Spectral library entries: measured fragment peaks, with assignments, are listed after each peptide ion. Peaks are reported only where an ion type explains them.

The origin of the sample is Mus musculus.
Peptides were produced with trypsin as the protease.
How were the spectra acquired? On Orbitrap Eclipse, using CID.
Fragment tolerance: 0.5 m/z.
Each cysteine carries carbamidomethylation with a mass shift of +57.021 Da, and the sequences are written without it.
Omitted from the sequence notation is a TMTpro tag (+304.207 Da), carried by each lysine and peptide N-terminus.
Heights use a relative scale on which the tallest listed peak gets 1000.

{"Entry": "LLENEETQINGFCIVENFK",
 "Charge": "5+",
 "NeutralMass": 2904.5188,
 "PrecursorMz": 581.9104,
 "msms": [
  {"mz": 418.36, "intensity": 209, "label": "b1"},
  {"mz": 451.40, "intensity": 1000, "label": "y1"},
  {"mz": 452.58, "intensity": 394, "label": "y1 iso1"},
  {"mz": 531.38, "intensity": 239, "label": "b2"},
  {"mz": 660.43, "intensity": 289, "label": "b3"},
  {"mz": 709.48, "intensity": 228, "label": "y9++"},
  {"mz": 712.44, "intensity": 165, "label": "y3"},
  {"mz": 766.44, "intensity": 269, "label": "y10++"}
]}
Probability correct: 99%

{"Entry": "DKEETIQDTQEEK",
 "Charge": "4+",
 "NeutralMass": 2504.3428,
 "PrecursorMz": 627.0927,
 "msms": [
  {"mz": 355.21, "intensity": 104, "label": "y3++"},
  {"mz": 419.56, "intensity": 132, "label": "y4++"},
  {"mz": 451.52, "intensity": 814, "label": "y1"},
  {"mz": 491.41, "intensity": 121, "label": "b3++"},
  {"mz": 518.60, "intensity": 116, "label": "y6-H2O++"},
  {"mz": 555.90, "intensity": 115, "label": "b4++"},
  {"mz": 580.48, "intensity": 819, "label": "y2"},
  {"mz": 606.36, "intensity": 232, "label": "b5++"},
  {"mz": 663.04, "intensity": 1000, "label": "b6++"},
  {"mz": 691.46, "intensity": 98, "label": "y3-H2O"},
  {"mz": 709.39, "intensity": 515, "label": "y3"},
  {"mz": 710.39, "intensity": 101, "label": "y3 iso1"},
  {"mz": 726.96, "intensity": 805, "label": "b7++"},
  {"mz": 784.59, "intensity": 486, "label": "b8++"},
  {"mz": 826.11, "intensity": 78, "label": "b9-H2O++"},
  {"mz": 835.13, "intensity": 813, "label": "b9++"},
  {"mz": 837.49, "intensity": 77, "label": "y4"},
  {"mz": 890.13, "intensity": 85, "label": "b10-H2O++"},
  {"mz": 899.12, "intensity": 693, "label": "b10++"},
  {"mz": 963.60, "intensity": 136, "label": "b11++ or b3-H2O"}
]}
Probability correct: 99%

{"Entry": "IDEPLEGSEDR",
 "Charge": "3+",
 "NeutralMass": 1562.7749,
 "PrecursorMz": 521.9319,
 "msms": [
  {"mz": 290.08, "intensity": 45, "label": "y2"},
  {"mz": 346.69, "intensity": 112, "label": "y6++"},
  {"mz": 380.33, "intensity": 690, "label": "b4++"},
  {"mz": 427.78, "intensity": 43, "label": "b5-H2O++"},
  {"mz": 436.79, "intensity": 574, "label": "b5++"},
  {"mz": 451.84, "intensity": 436, "label": "y8++"},
  {"mz": 501.41, "intensity": 1000, "label": "b6++"},
  {"mz": 506.28, "intensity": 115, "label": "y4"},
  {"mz": 529.99, "intensity": 56, "label": "b7++"},
  {"mz": 563.46, "intensity": 882, "label": "y5"},
  {"mz": 573.35, "intensity": 57, "label": "b8++"},
  {"mz": 662.44, "intensity": 661, "label": "b3"},
  {"mz": 692.29, "intensity": 493, "label": "y6"},
  {"mz": 805.39, "intensity": 43, "label": "y7"},
  {"mz": 854.48, "intensity": 28, "label": "b5-H2O"},
  {"mz": 872.49, "intensity": 159, "label": "b5"},
  {"mz": 873.47, "intensity": 33, "label": "b5 iso1"}
]}
Probability correct: 99%

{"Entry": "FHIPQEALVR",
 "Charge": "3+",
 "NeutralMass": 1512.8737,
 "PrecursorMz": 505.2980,
 "msms": [
  {"mz": 295.20, "intensity": 271, "label": "b2++"},
  {"mz": 351.78, "intensity": 189, "label": "b3++"},
  {"mz": 406.89, "intensity": 1000, "label": "y7++"},
  {"mz": 452.37, "intensity": 59, "label": "b1"},
  {"mz": 458.36, "intensity": 30, "label": "y4"},
  {"mz": 463.52, "intensity": 101, "label": "y8++"},
  {"mz": 587.35, "intensity": 68, "label": "y5"},
  {"mz": 588.32, "intensity": 15, "label": "y5 iso1"},
  {"mz": 589.44, "intensity": 319, "label": "b2"},
  {"mz": 674.42, "intensity": 28, "label": "a3"},
  {"mz": 702.45, "intensity": 418, "label": "b3"},
  {"mz": 703.57, "intensity": 74, "label": "b3 iso1"},
  {"mz": 715.44, "intensity": 27, "label": "y6"},
  {"mz": 812.46, "intensity": 429, "label": "y7"},
  {"mz": 813.48, "intensity": 109, "label": "y7 iso1"}
]}
Probability correct: 99%

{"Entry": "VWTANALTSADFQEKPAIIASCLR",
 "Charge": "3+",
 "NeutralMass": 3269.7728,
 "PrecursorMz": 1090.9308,
 "msms": [
  {"mz": 719.23, "intensity": 142, "label": "y6"},
  {"mz": 845.84, "intensity": 114, "label": "y12++"},
  {"mz": 876.45, "intensity": 117, "label": "b5"},
  {"mz": 919.26, "intensity": 1000, "label": "y13++"},
  {"mz": 1000.59, "intensity": 643, "label": "y9"},
  {"mz": 1001.55, "intensity": 329, "label": "y9 iso1"},
  {"mz": 1011.80, "intensity": 115, "label": "y15++"},
  {"mz": 1136.47, "intensity": 578, "label": "b15++"},
  {"mz": 1161.55, "intensity": 124, "label": "b8"},
  {"mz": 1220.02, "intensity": 98, "label": "b17++"},
  {"mz": 1276.94, "intensity": 181, "label": "b18++"},
  {"mz": 1341.61, "intensity": 116, "label": "y22++"},
  {"mz": 1432.83, "intensity": 143, "label": "y10"},
  {"mz": 1434.63, "intensity": 734, "label": "b11 or y23++"},
  {"mz": 1561.85, "intensity": 96, "label": "y11"}
]}
Probability correct: 99%